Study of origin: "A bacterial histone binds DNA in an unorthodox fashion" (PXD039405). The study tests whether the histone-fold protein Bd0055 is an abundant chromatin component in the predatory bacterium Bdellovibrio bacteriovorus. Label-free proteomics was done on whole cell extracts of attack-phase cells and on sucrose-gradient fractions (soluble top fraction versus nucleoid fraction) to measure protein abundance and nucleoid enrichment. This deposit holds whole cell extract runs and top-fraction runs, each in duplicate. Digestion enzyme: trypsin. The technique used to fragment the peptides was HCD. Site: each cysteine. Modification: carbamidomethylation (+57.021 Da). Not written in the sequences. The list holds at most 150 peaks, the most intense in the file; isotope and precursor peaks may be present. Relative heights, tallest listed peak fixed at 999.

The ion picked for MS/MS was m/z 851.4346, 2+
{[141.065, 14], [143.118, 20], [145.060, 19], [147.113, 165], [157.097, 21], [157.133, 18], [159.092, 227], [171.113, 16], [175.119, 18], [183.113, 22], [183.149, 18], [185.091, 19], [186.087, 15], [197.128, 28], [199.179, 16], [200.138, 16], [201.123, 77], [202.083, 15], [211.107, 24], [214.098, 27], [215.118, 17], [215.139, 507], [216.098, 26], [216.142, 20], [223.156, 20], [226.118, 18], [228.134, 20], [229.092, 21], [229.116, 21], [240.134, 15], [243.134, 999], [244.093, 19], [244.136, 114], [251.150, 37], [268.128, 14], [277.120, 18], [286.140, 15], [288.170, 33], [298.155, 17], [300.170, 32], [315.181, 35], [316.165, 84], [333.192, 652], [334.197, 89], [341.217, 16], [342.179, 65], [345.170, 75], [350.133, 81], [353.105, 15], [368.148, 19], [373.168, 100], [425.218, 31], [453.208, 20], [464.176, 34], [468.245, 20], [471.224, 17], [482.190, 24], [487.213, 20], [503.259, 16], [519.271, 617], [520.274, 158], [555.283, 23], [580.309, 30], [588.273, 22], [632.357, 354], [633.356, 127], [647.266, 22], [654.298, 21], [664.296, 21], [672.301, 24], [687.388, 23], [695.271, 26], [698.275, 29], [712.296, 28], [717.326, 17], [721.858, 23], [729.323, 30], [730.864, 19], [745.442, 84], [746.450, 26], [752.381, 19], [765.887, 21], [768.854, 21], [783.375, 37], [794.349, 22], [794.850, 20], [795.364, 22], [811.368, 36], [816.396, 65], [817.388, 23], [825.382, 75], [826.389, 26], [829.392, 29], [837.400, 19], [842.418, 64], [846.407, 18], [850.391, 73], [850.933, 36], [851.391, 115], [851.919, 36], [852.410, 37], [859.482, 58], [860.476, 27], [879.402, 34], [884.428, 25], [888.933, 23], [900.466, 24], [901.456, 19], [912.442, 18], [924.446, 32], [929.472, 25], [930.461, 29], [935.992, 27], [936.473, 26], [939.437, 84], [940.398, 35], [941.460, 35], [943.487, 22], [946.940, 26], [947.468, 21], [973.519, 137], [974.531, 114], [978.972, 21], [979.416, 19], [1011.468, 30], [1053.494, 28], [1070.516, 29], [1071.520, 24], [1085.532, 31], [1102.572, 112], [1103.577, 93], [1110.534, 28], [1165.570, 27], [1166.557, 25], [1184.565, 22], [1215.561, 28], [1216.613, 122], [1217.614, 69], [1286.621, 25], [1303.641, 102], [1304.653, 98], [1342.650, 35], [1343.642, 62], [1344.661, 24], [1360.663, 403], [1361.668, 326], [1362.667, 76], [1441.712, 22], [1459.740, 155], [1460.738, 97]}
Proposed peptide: LEVGSNENNILWWK
Confidence in the match: 99%
Alternative assignments: none
Calculated mass: 1700.8522 Da
Precursor error: +1.4 ppm
Explained intensity: 75%
Bond coverage: 12 of 13
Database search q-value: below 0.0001
Protein match: Lytic murein transglycosylase (B9G79_12350, A0A1Z3NA02)
Residues: 72-85
Taxon: Bdellovibrio bacteriovorus
Observed mass: 1700.855 Da
Order not shown by the fragments: L1-E2
Peak labels: b2 = 243.134 | y2 = 333.192 | y3 = 519.271 | a2 = 215.139 | y11 = 1360.663 | y4 = 632.357 | y11 13C = 1361.668 | immonium W = 159.092 | y1 = 147.113 | y3 13C = 520.274 | y12 = 1459.740 | y7 = 973.519 | y4 13C = 633.356 | y9 = 1216.613 | b2 13C = 244.136 | y7 13C = 974.531 | y8 = 1102.572 | y10 = 1303.641 | int(WW) = 373.168 | y10 13C = 1304.653 | y12 13C = 1460.738 | y8 13C = 1103.577 | y2 13C = 334.197 | y2-17 = 316.165 | y5 = 745.442 | int(EV-28) = 201.123 | y11 13C2 = 1362.667 | b8-18 = 825.382 | int(WW-28) = 345.170 | y9 13C = 1217.614 | int(NNI) = 342.179 | y11-17 = 1343.642 | y6 = 859.482 | y11-18 = 1342.650 | b9-17 = 940.398 | y2-18 = 315.181 | int(LW) = 300.170 | y8-17 = 1085.532 | b10 = 1070.516 | b10-17 = 1053.494 | int(NE-28) = 216.098 | b8-18 13C = 826.389 | y5 13C = 746.450 | b11-17 = 1166.557 | y10-17 = 1286.621 | int(EV-18) = 211.107 | b10 13C = 1071.520 | y12-17^2 = 721.858 | y12-18 = 1441.712 | int(EV) = 229.116 | int(VG) = 157.097 | int(NN) = 229.092 | int(NI) = 228.134 | a2 13C = 216.142 | b5-18 = 468.245 | int(GS) = 145.060 | int(NE) = 244.093 | int(NIL) = 341.217 | int(NI-28) = 200.138 | int(SN) = 202.083 | int(EVG) = 286.140 | int(EVG-18) = 268.128